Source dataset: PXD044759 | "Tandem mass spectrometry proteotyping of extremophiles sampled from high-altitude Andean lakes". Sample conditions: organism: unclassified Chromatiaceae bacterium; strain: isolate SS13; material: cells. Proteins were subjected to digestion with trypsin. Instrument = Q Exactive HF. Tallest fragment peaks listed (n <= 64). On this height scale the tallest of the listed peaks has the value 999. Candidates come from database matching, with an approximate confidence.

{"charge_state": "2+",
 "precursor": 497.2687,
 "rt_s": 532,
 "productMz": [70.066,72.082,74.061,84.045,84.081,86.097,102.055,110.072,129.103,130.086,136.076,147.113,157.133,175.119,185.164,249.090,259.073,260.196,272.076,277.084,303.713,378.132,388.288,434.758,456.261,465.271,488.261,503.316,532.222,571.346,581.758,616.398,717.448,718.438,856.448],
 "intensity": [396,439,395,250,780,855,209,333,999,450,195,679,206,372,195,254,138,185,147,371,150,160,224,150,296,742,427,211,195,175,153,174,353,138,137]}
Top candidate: M(ox)ETLDKIK
Confidence: 0.50
Other possibilities: M(ox)ETIDKIK 0.50
These differ only by I and L, which have the same mass.
Fragment assignments under the best match:
| m/z | ion |
|---|---|
| 74.061 | T immonium |
| 84.045 | E-H2O immonium |
| 84.081 | K-NH3 immonium |
| 86.097 | L/I immonium |
| 102.055 | E immonium |
| 129.103 | y1-H2O |
| 130.086 | y1-NH3 |
| 147.113 | y1 |
| 249.090 | a2 |
| 259.073 | b2-H2O |
| 260.196 | y2 |
| 277.084 | b2 |
| 378.132 | b3 |
| 388.288 | y3 |
| 488.261 | precursor-H2O++ |
| 503.316 | y4 |
| 616.398 | y5 |
| 717.448 | y6 |